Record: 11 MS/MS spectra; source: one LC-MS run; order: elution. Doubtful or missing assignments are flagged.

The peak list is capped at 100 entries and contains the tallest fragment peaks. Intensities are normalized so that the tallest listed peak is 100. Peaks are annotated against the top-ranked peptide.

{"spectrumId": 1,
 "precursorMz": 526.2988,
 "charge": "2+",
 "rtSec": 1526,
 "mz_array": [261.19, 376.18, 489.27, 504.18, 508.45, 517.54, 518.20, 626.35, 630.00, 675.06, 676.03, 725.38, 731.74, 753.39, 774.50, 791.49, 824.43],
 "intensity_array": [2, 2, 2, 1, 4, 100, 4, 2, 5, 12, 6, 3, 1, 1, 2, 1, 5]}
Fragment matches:
261.19	y3
376.18	y4
626.35	y6
725.38	y7
824.43	y8
791.49	b7
517.54	parent-H2O 2+
ID: QVVVHIN[+0.9840]GGK
Assignment confidence: 99%
Mods: deamidation on N7
Calculated monoisotopic mass: 1050.5822 Da
Intensity explained: 76%

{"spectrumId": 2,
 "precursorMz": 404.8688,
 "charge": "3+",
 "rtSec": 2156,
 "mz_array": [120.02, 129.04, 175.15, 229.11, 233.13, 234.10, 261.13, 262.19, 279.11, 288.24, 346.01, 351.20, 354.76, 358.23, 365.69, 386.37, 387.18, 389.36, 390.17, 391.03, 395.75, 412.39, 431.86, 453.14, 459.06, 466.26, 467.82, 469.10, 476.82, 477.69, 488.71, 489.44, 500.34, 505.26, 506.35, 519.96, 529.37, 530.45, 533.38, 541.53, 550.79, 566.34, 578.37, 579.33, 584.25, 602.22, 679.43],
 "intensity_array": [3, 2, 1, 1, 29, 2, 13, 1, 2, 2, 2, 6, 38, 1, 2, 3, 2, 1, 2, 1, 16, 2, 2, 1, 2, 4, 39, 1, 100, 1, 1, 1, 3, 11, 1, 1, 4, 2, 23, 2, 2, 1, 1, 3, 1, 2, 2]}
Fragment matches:
351.20	y3
466.26	y4
354.76	y6 2+
476.82	y8 2+
533.38	y9 2+
261.13	b2
390.17	b3
505.26	b4
431.86	b7 2+
129.04	y1-H2O
467.82	y8-H2O 2+
602.22	b5-NH3
233.13	a2
506.35	b4 M+1
ID: FIEDNKN[+0.9840]GFK
Assignment confidence: 95%
Mods: deamidation on N7
Calculated monoisotopic mass: 1211.5823 Da
Intensity explained: 79%

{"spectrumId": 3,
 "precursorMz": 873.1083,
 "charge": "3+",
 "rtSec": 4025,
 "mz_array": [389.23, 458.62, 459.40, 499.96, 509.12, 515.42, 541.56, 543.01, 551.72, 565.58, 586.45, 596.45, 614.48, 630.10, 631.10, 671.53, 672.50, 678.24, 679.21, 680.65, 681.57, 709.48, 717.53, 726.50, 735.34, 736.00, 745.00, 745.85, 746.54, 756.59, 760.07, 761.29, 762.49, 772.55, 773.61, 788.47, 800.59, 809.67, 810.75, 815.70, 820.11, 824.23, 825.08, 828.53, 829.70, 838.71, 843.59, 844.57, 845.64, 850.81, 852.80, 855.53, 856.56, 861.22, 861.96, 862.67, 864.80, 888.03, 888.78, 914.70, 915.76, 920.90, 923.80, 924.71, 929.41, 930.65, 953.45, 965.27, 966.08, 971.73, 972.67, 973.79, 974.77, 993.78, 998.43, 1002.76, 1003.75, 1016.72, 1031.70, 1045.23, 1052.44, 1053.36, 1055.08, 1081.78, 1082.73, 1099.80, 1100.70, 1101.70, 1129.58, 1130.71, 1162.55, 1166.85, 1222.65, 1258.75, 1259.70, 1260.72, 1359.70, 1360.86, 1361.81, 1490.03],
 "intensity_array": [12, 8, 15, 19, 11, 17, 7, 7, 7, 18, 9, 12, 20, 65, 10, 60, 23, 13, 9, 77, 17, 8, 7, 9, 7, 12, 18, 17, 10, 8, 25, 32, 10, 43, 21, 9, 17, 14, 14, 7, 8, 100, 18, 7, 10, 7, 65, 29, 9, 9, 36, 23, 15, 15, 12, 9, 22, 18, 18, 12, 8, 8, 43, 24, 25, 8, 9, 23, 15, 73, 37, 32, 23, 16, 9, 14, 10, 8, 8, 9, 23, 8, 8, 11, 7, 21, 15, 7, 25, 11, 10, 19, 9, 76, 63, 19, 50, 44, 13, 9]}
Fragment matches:
515.42	y5
614.48	y6
671.53	y7
772.55	y8
843.59	y9
914.70	y10
971.73	y11
1099.80	y12
1359.70	y14
680.65	y14 2+
745.00	y15 2+
929.41	y19 2+
761.29	b6
1016.72	b9
1129.58	b10
565.58	b10 2+
1258.75	b11
630.10	b11 2+
760.07	b13 2+
824.23	b14 2+
852.80	b15 2+
888.03	b16 2+
923.80	b17 2+
1002.76	b19 2+
1052.44	b20 2+
541.56	y12-H2O 2+
998.43	b9-H2O
596.45	y6-H2O or a5
672.50	y7 M+1
762.49	b6 M+1
773.61	y8 M+1
844.57	y9 M+1
915.76	y10 M+1
972.67	y11 M+1
1100.70	y12 M+1
1130.71	b10 M+1
1360.86	y14 M+1
ID: VESH[+57.0215]NHPSAIEPYQGAATGVGGIIR
Assignment confidence: 25%
Also possible: VESHNH[+57.0215]PSAIEPYQGAATGVGGIIR (25%); [+57.0215]-VESHNHPSAIEPYQGAATGVGGIIR (15%); VE[+57.0215]SHNHPSAIEPYQGAATGVGGIIR (15%)

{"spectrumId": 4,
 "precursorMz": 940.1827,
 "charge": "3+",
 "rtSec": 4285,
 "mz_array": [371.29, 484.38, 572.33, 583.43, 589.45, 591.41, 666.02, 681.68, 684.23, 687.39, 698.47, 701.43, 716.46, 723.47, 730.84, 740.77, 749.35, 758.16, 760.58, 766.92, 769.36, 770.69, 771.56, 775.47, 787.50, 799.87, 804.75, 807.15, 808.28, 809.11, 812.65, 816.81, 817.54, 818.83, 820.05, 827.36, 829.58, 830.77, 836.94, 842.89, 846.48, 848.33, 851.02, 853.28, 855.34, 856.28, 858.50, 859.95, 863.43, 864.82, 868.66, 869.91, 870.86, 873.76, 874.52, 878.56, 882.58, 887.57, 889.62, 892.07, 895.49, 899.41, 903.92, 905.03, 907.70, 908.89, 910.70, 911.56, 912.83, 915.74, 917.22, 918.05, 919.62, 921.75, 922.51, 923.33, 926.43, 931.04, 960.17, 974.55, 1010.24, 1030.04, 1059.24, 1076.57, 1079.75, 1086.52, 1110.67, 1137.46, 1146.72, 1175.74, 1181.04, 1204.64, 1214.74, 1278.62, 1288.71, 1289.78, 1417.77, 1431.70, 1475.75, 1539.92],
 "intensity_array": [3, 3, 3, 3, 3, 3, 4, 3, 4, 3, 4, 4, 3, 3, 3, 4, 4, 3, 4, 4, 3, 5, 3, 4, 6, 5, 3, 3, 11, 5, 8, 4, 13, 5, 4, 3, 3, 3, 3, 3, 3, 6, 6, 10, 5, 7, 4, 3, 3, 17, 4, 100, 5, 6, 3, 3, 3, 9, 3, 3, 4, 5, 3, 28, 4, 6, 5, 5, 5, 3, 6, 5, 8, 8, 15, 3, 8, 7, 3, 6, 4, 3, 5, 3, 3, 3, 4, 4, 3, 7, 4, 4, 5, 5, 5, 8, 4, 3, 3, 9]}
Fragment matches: none made
ID: no peptide assigned

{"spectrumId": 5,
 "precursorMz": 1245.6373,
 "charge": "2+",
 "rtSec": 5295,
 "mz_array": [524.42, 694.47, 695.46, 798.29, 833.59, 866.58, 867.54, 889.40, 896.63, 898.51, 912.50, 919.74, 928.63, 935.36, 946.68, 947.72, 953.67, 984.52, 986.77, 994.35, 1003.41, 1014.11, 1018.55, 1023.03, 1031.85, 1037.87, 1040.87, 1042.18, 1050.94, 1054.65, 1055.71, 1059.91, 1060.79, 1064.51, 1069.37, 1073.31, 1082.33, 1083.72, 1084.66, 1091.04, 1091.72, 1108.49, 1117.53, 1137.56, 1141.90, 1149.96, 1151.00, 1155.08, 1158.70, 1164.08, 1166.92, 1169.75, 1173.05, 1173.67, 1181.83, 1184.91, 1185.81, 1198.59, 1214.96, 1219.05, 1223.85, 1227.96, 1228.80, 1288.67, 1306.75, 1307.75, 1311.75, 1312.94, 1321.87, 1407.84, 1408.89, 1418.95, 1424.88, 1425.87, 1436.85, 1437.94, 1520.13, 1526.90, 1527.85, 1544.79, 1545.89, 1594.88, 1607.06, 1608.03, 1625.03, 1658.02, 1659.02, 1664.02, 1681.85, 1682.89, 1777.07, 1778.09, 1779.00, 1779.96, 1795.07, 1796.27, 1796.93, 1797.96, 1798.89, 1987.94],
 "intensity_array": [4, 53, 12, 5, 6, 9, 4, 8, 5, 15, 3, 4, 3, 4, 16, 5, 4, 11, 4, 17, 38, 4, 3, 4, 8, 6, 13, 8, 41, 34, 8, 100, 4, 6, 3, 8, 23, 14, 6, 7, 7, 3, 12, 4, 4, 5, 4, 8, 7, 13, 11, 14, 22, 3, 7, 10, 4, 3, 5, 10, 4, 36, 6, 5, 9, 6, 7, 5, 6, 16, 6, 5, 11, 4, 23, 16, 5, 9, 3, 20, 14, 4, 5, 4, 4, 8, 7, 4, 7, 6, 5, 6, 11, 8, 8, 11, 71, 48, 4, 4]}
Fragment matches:
524.42	y4
694.47	y6
866.58	y8
953.67	y9
1054.65	y10
1169.75	y11
1306.75	y12
1407.84	y13
1544.79	y14
1658.02	y15
1795.07	y16
1003.41	y18 2+
1059.91	y19 2+
1166.92	y21 2+
833.59	b8
946.68	b9
1083.72	b10
1321.87	b12
1436.85	b13
1625.03	b15
1681.85	b16
1796.93	b17
1040.87	b20 2+
1288.67	y12-H2O
1526.90	y14-H2O
1777.07	y16-H2O
994.35	y18-H2O 2+
1050.94	y19-H2O 2+
928.63	b9-H2O
1418.95	b13-H2O
1664.02	b16-H2O
1779.00	b17-H2O
695.46	y6 M+1
867.54	y8 M+1
947.72	b9 M+1
1084.66	b10 M+1
1307.75	y12 M+1
1437.94	b13 M+1
1545.89	y14 M+1
1659.02	y15 M+1
1682.89	b16 M+1
1778.09	y16-H2O M+1
1796.27	y16 M+1
1797.96	b17 M+1
ID: SAVDLPIHLHTHDTSGN[+0.9840]GLLTYK
Assignment confidence: 98%
Mods: deamidation on N17
Calculated monoisotopic mass: 2489.2551 Da
Intensity explained: 65%

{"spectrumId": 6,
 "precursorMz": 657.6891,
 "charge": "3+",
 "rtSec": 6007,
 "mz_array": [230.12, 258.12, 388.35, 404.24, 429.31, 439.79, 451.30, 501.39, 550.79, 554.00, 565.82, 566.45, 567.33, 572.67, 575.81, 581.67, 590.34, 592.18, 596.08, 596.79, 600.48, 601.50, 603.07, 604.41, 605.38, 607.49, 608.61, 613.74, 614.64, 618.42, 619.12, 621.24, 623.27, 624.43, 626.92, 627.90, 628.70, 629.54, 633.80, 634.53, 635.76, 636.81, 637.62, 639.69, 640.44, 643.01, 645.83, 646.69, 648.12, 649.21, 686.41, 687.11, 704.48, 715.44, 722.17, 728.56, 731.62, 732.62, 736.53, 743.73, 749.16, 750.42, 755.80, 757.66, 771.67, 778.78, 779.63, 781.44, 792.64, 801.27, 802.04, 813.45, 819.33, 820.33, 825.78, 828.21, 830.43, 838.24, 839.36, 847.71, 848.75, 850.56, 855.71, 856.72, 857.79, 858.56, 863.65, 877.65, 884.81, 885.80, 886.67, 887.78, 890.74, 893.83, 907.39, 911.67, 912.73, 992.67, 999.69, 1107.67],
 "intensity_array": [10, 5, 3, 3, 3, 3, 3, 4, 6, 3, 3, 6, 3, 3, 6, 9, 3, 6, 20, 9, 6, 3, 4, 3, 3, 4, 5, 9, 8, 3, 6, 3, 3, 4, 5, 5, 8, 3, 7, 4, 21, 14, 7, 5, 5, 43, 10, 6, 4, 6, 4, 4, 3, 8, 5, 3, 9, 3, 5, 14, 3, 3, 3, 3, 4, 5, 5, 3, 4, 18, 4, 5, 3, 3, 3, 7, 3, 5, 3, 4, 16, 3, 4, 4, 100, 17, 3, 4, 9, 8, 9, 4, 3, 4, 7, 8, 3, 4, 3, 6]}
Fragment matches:
388.35	y4
501.39	y5
600.48	y6
715.44	y7
992.67	y10
1107.67	y11
743.73	y14 2+
801.27	y15 2+
857.79	y16 2+
258.12	b2
623.27	b5
628.70	b11 2+
884.81	b16 2+
230.12	a2
ID: [+57.0215]-TVLDHLKDGGYDVIAIGK
Assignment confidence: 75%

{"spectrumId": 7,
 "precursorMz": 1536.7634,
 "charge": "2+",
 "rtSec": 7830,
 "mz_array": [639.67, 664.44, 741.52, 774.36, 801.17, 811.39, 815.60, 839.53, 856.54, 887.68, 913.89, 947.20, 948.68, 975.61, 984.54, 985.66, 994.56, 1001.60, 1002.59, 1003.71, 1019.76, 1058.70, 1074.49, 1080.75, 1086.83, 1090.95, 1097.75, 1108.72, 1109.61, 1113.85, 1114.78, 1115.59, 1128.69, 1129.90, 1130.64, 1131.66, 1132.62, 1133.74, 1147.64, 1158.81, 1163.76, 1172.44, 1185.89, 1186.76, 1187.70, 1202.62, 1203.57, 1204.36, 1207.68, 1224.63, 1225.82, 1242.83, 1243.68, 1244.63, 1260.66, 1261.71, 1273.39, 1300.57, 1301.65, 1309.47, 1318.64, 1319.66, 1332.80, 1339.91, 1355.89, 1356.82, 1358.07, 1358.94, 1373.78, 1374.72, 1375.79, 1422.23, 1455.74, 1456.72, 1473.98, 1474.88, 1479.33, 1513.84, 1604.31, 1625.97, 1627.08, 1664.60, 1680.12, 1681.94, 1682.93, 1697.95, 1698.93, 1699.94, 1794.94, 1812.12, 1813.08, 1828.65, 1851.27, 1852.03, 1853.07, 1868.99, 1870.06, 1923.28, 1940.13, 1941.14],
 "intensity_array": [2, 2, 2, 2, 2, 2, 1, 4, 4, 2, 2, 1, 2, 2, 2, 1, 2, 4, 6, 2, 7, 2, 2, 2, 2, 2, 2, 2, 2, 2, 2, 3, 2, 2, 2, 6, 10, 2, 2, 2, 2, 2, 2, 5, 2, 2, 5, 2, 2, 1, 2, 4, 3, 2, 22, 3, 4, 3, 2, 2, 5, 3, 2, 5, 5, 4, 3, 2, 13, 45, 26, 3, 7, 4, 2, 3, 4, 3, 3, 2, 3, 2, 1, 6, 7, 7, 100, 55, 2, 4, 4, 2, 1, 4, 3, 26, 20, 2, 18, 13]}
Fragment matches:
1163.76	y9
1374.72	y11
1698.93	y14
1812.12	y15
1868.99	y16
1940.13	y17
1108.72	y19 2+
1273.39	y22 2+
1422.23	y25 2+
856.54	b8
1132.62	b10
1203.57	b11
1260.66	b12
1373.78	b13
1697.95	b16
1455.74	y12-H2O
1681.94	y14-NH3
1852.03	y16-NH3
839.53	b8-NH3
1001.60	b9-H2O
1002.59	b9-NH3
1115.59	b10-NH3
1186.76	b11-NH3
1355.89	b13-H2O
1003.71	b9-NH3 M+1
1133.74	b10 M+1
1187.70	b11-NH3 M+1
1261.71	b12 M+1
1375.79	y11 M+1
1682.93	y14-NH3 M+1
1699.94	y14 M+1
1813.08	y15 M+1
1853.07	y16-NH3 M+1
1870.06	y16 M+1
1941.14	y17 M+1
ID: DLNLAEEAYLAGLPQVPNNYNIYDHPK isolated at M+1
Assignment confidence: 95%
Mods: none
Calculated monoisotopic mass: 3070.5036 Da
Intensity explained: 74%

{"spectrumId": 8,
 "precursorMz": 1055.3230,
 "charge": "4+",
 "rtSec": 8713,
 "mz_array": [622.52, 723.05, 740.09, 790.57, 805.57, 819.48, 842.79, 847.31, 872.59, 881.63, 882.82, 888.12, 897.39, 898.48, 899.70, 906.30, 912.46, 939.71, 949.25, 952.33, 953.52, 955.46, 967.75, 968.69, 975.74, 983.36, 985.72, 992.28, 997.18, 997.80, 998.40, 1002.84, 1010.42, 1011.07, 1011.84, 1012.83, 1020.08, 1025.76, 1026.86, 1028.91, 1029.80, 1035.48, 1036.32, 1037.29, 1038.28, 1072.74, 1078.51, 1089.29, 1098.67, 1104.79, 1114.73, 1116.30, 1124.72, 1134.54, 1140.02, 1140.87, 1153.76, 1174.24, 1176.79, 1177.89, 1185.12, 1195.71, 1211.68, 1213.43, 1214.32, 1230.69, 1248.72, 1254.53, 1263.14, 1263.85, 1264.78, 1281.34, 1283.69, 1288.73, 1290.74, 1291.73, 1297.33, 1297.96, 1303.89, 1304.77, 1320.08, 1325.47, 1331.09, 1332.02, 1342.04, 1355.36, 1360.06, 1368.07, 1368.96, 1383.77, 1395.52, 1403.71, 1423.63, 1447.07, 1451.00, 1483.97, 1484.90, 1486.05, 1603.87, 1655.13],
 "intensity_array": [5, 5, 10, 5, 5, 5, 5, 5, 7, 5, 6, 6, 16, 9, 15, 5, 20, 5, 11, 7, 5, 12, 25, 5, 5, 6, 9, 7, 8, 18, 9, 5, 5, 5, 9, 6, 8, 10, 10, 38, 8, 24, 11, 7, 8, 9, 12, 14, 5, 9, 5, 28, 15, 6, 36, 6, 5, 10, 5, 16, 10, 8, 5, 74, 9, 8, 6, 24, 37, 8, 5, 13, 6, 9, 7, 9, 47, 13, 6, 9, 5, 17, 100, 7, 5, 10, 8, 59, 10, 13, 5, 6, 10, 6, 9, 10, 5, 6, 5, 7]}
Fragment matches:
622.52	y6
985.72	y9
1383.77	y13
1185.12	y21 2+
1213.43	y22 2+
1263.14	y23 2+
1368.07	y25 2+
955.46	y26 3+
1140.02	y31 3+
1177.89	y32 3+
1297.33	y35 3+
1331.09	y36 3+
ID: NLTEDDLAIELKQPIVGC[+57.0215]NNLEELLVLN[+0.9840]AIHIPLHAGK
Assignment confidence: 35%
Also possible: NLTEDDLAIELKQPIVGC[+57.0215]NNLEELLVLNAIHIPLHAGK isolated at M+1 (20%); NLTEDDLAIELKQPIVGC[+57.0215]N[+0.9840]NLEELLVLNAIHIPLHAGK (15%); NLTEDDLAIELKQPIVGC[+57.0215]NN[+0.9840]LEELLVLNAIHIPLHAGK (10%)

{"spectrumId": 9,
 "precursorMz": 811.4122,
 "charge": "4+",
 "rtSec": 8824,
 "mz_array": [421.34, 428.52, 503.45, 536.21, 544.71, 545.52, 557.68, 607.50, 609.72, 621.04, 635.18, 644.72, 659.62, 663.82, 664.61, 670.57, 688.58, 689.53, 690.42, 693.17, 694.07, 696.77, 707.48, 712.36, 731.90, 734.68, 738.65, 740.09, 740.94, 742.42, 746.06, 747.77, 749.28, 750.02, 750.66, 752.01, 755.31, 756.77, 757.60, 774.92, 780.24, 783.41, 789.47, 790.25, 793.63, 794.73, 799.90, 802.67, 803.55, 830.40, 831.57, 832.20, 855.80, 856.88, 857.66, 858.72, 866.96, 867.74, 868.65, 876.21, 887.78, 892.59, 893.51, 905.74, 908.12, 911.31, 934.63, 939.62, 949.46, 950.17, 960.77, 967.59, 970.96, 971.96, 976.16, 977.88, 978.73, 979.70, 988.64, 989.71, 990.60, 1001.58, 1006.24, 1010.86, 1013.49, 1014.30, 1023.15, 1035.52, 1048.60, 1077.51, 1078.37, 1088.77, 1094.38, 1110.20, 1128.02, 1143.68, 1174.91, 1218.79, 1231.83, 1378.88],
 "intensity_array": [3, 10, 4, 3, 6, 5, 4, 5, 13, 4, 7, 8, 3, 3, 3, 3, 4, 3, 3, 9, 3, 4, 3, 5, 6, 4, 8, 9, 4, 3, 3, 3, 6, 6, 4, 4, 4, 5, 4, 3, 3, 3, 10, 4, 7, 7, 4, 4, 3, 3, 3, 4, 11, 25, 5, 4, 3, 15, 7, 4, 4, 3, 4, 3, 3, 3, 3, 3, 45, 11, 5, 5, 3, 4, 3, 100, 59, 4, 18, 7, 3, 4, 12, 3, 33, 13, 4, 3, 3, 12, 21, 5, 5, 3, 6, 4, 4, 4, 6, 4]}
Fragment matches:
949.46	y15 2+
977.88	y16 2+
1013.49	y17 2+
1077.51	y18 2+
789.47	y20 3+
1006.24	y26 3+
988.64	b18 2+
867.74	y14 2+ or b16 2+
ID: LIQSGFETLVEAGYQPELAYFEVLHEMK isolated at M+1
Assignment confidence: 80%
Also possible: LIQSGFETLVEAGYQ[+0.9840]PELAYFEVLHEMK (15%)

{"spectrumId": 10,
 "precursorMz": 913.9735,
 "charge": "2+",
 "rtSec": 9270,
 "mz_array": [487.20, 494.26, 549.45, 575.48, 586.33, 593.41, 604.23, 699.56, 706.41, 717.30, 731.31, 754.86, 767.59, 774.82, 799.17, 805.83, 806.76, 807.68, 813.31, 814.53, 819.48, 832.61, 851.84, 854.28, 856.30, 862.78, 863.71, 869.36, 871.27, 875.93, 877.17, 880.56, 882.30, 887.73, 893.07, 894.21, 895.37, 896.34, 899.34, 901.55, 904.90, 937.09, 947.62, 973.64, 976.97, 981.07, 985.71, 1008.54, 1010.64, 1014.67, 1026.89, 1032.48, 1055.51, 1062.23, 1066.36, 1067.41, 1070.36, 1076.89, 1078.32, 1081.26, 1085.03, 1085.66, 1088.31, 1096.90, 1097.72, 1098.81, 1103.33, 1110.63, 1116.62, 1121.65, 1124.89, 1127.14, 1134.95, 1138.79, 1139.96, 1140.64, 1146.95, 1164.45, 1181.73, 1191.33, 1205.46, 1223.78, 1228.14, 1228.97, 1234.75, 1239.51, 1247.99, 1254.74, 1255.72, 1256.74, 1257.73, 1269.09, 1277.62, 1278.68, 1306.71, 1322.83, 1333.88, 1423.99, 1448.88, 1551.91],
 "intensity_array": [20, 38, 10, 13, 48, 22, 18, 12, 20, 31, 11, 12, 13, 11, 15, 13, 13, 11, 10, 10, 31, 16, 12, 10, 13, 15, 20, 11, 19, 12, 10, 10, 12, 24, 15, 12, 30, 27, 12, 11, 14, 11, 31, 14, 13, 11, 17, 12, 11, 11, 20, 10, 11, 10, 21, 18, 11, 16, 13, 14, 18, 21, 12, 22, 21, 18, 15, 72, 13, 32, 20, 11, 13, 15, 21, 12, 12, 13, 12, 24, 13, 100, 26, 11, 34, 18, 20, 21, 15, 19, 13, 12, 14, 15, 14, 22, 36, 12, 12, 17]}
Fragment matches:
494.26	y4
593.41	y5
706.41	y6
819.48	y7
947.62	y8
1110.63	y9
1223.78	y10
1322.83	y11
1423.99	y12
1551.91	y13
717.30	b6
880.56	b7
1008.54	b8
1121.65	b9
1234.75	b10
1333.88	b11
1448.88	b12
487.20	b4-H2O
586.33	b5-H2O
ID: [+57.0215]-SMQTVLYQILVDMTK
Assignment confidence: 65%
Also possible: SM[+57.0215]QTVLYQILVDMTK (10%)

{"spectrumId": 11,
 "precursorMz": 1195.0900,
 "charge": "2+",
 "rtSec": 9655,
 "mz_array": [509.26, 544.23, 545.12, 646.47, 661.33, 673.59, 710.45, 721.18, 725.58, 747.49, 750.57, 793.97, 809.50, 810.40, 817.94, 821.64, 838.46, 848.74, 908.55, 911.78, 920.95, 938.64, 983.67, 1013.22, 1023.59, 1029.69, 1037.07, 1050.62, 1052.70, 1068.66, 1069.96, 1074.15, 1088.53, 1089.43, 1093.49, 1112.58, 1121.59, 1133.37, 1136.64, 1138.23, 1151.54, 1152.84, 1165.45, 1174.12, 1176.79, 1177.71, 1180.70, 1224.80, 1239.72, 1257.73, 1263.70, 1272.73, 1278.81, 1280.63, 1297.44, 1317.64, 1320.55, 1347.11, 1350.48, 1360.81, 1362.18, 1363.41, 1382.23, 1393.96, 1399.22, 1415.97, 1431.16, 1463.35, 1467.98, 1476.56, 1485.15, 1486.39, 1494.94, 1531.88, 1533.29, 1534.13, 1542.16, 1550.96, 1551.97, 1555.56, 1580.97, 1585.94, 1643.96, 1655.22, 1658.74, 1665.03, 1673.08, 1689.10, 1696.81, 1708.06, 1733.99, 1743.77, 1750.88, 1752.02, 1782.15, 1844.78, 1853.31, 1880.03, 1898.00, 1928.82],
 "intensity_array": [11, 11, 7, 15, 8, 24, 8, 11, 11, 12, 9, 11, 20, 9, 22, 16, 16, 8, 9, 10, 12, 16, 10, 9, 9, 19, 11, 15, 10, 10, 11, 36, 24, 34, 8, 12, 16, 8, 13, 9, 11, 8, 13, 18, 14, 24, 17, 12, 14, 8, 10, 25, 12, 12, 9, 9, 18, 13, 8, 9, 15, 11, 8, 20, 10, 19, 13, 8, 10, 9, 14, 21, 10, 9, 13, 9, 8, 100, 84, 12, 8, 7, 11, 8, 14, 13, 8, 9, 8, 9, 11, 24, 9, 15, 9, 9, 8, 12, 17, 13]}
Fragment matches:
646.47	y6
809.50	y7
1050.62	y9
1278.81	y11
1393.96	y12
1494.94	y13
1665.03	y15
1752.02	y16
1023.59	y18 2+
725.58	b6
838.46	b7
1580.97	b14
1743.77	b15
1844.78	b16
1733.99	y16-H2O
1093.49	b10-H2O
ID: EVDFFSIGTN[+0.9840]DLIQYTLAADR
Assignment confidence: 45%
Also possible: EVDFFSIGTNDLIQ[+0.9840]YTLAADR (30%); EVDFFSIGTNDLIQYTLAADR isolated at M+1 (10%)

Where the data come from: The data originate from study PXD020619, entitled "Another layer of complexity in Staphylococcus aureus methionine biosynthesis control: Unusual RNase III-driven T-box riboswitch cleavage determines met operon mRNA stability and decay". Species: Staphylococcus aureus subsp. aureus str. Newman. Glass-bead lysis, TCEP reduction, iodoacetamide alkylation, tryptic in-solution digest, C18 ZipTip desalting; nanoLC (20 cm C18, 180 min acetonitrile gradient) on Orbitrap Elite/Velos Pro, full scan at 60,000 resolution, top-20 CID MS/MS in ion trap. Recorded for this sample: strain: Newman; material: cells; medium: chemically defined medium without methionine; treatment: methionine addition after methionine deprivation; dose: 10 mM methionine; time: 240 min after methionine addition; method: Orbitrap Elite, label-free. Cleavage enzyme: trypsin. Note that fragmentation was by CID. MS2 resolution: low (0.5 m/z tolerance).